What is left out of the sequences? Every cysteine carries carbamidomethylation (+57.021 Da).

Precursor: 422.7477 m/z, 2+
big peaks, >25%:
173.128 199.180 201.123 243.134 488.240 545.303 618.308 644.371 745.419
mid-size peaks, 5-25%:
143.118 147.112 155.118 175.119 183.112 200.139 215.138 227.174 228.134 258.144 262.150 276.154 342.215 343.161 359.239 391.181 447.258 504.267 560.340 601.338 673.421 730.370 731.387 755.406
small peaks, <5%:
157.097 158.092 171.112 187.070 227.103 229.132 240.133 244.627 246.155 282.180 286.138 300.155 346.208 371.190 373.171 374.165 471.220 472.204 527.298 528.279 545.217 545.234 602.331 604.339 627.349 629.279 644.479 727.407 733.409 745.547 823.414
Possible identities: {"VTVGELAR": "very high"}
Formula: C36H65N11O12 | Calculated mass: 843.4814 Da | Precursor error: -0.7 ppm | Cleavages seen: 6 of 7 | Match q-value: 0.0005 | From protein: Capsular polysaccharide synthesis enzyme Cap5F (capF, Q6MME1) | Location: 200-207 | Species: Bdellovibrio bacteriovorus | Neutral mass: 843.481 Da | Stretches of unproven order: G4-E5
Peak labels:
157.097 VG internal
158.092 y1-NH3
173.128 a2
175.119 y1
183.112 b2-H2O
187.070 GE internal
201.123 b2
215.138 EL-CO internal
229.132 y2-NH3
240.133 TVG-H2O internal
243.134 EL internal
246.155 y2
258.144 TVG internal
282.180 b3-H2O
286.138 VGE internal
300.155 GEL internal
342.215 y3-NH3
359.239 y3
371.190 GELA internal
527.298 y5-H2O
528.279 y5-NH3
545.303 y5
627.349 y6-NH3
644.371 y6
727.407 y7-H2O
745.419 y7

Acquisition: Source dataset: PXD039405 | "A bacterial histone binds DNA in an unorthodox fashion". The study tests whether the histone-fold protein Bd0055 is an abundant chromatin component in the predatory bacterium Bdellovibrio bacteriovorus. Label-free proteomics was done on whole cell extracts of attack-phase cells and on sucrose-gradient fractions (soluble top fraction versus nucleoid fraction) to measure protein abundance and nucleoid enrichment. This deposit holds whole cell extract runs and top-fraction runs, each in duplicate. The sample: organism: Bdellovibrio bacteriovorus; material: cells; extract: whole cell extract; method: Q Exactive, HCD, 120 min gradient. Peptides were produced with trypsin as the protease. Note that fragmentation was by HCD.